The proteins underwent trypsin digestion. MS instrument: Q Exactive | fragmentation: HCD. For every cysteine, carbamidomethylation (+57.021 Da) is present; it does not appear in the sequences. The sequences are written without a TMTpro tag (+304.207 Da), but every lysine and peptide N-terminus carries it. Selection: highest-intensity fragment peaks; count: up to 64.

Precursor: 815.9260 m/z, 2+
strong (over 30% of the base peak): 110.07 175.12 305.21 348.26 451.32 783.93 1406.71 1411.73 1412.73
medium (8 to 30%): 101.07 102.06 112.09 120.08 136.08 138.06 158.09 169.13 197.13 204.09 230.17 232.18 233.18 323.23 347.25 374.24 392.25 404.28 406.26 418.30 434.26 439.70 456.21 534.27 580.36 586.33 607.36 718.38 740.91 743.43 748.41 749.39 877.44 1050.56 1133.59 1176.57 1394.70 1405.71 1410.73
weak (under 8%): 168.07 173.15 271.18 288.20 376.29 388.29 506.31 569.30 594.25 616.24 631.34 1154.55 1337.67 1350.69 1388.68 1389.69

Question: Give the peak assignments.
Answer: y1 +R at 175.12 | y2 +I at 288.20 | y4 +AF at 506.31 | y5 +T at 607.36 | y9 at 1050.56 | b1 +E at 434.26 | y1-NH3 at 158.09 | y2-NH3 at 271.18 | y10-CH4SO at 1133.59 | b3-CH4SO at 631.34 | b5-H2O at 877.44 | a1 at 406.26 | precursor-CH4SO++ at 783.93 | imm E at 102.06 | imm R-NH3 at 112.09 | imm F at 120.08 | cleaved tag at 305.21

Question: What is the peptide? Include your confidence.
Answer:
1. EM(+15.99)NLSETAFIR [99%]

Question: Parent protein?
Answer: Phenazine biosynthesis-like domain-containing protein (PBLD, P30039), residues 41 to 51.

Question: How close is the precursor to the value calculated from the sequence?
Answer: The m/z calculates to 815.9251, so the error is +1.1 ppm.